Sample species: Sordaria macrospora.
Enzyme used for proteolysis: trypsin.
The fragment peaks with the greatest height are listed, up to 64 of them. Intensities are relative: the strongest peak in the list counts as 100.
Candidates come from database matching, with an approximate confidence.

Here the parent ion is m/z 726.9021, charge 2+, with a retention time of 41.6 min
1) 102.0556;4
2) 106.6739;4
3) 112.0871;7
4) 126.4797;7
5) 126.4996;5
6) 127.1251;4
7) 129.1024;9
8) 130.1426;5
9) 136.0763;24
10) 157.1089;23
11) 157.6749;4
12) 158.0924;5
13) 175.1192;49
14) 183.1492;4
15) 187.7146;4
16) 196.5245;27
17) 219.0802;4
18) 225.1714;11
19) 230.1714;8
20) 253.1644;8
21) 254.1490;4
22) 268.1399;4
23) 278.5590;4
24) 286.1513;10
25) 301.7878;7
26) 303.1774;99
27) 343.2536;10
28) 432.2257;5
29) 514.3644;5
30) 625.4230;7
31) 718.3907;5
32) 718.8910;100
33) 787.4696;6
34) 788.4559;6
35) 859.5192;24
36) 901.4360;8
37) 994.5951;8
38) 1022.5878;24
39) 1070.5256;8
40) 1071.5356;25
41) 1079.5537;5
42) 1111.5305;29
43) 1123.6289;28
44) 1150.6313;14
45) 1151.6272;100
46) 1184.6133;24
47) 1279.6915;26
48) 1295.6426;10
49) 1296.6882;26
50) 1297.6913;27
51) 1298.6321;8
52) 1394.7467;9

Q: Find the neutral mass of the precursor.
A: 1451.790 Da [(m/z − 1.00728) × 2].

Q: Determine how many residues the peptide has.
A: It contains 12 residues.

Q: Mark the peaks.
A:
175.1192,y1 +R
303.1774,y2 +Q
432.2257,y3 +E
1070.5256,y9
1296.6882,y11 +LI
787.4696,b7
1150.6313,b10 +AYE
157.1089,y1-H2O
158.0924,y1-NH3
286.1513,y2-NH3
1279.6915,y11-NH3
253.1644,b2-NH3
718.3907,prec-NH3++
102.0556,immonium E
112.0871,immonium R-NH3
136.0763,immonium Y
1297.6913,y11 M+1

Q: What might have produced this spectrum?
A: RLIGLAYAYEQR
Confidence in the match: 0.99
Runners-up: n/a

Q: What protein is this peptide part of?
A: Amidase domain-containing protein (SMACR_00502, A0A8S9A442), residues 526 to 537.

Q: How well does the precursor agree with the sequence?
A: The deviation from the calculated m/z of 726.9015 is +0.8 ppm.

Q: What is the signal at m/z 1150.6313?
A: What appears at m/z 1150.6313 is b10, namely the first 10 residues (RLIGLAYAYE), charge 1+.